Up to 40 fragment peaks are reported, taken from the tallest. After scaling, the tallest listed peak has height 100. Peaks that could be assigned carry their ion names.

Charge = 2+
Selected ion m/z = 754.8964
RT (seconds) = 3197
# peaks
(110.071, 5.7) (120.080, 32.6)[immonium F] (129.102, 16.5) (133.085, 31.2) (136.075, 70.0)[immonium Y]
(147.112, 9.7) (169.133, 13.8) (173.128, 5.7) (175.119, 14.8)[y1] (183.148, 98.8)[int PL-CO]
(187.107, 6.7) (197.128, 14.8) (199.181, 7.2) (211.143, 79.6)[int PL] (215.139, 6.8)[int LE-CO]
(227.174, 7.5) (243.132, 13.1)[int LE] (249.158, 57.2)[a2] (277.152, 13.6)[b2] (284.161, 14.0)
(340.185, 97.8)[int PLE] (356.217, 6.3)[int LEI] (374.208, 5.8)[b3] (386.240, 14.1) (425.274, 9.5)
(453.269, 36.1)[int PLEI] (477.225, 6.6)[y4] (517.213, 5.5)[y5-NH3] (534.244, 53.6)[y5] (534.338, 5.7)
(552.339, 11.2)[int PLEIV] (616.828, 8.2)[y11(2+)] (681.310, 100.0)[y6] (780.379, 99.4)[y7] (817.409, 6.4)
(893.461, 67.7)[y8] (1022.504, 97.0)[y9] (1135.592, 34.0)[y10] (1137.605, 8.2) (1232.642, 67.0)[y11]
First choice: LYPLEIVFGMNGR - 99%
Modifications: none
Monoisotopic mass: 1507.7857 Da
Order taken from the database: L1-Y2, M10-G12

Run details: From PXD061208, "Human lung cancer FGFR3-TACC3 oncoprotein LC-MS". Organism of origin: Homo sapiens. The study looks for interaction partners that may mediate oncogenesis driven by the FGFR3-TACC3 fusion in lung cancer. FLAG immunoprecipitates from A549 cells expressing FGFR3 or one of two FGFR3-TACC3 fusion variants (FTS, FTL) were analysed by label-free quantitative proteomics. Sample details: strain: A549; material: cell lysate immunoprecipitate; genotype: FGFR3 overexpression; extract: anti-FLAG immunoprecipitation. Proteins were proteolysed with trypsin. Fragment spectra were generated by HCD and measured on Orbitrap Exploris 480.